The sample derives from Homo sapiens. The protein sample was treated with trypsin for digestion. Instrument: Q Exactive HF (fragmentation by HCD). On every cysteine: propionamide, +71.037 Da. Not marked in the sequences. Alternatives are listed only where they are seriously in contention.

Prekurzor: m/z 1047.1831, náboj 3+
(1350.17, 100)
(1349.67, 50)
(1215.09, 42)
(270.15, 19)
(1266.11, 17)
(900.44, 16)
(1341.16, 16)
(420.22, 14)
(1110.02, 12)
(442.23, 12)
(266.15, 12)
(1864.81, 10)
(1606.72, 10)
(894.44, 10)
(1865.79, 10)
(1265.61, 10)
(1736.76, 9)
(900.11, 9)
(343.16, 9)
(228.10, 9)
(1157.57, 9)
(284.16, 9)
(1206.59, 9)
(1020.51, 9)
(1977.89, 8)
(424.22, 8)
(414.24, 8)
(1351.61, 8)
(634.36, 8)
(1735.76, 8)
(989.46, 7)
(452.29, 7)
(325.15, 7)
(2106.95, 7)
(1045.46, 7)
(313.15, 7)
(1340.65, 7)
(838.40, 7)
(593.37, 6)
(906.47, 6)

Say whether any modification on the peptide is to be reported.
No, none.

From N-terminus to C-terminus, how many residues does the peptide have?
Length: 28 residues.

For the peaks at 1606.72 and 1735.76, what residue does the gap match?
The gap amounts to 129.04; the matching residue is glutamate (E) at residue mass 129.04.

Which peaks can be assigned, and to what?
ion	m/z
y3 +SWK	420.22
y5 +TL	634.36
y8 +NSA	906.47
y9 +N	1020.51
y10 +H	1157.57
y13 +CCT	1606.72
y14 +E	1735.76
y15 +E	1864.81
y16 +L	1977.89
y16(2+)	989.46
y18(2+) +LQ	1110.02
y20(2+) +PI	1215.09
y21(2+) +T	1265.61
y23(2+) +PA	1349.67
b4	343.16
b5 +V	442.23
y20-NH3(2+)	1206.59
y23-H2O(2+)	1340.65
y23-NH3(2+)	1341.16
b3-H2O	228.10
b4-H2O	325.15
b5-H2O	424.22
a5	414.24
int. SPV-H2O	266.15
int. PAT	270.15
int. SPV	284.16
int. PILQ	452.29
int. PATPIL	593.37
y21(2+) 13C	1266.11
y23(2+) 13C	1350.17
y14 13C	1736.76

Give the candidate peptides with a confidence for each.
ASSPVPATPILQLEECCTHNNSATLSWK
P(correct): 0.99

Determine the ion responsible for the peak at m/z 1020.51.
The annotation at m/z 1020.51 is y9, which stands for the last 9 residues (NNSATLSWK), charge 1+.

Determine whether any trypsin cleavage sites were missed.
There are none.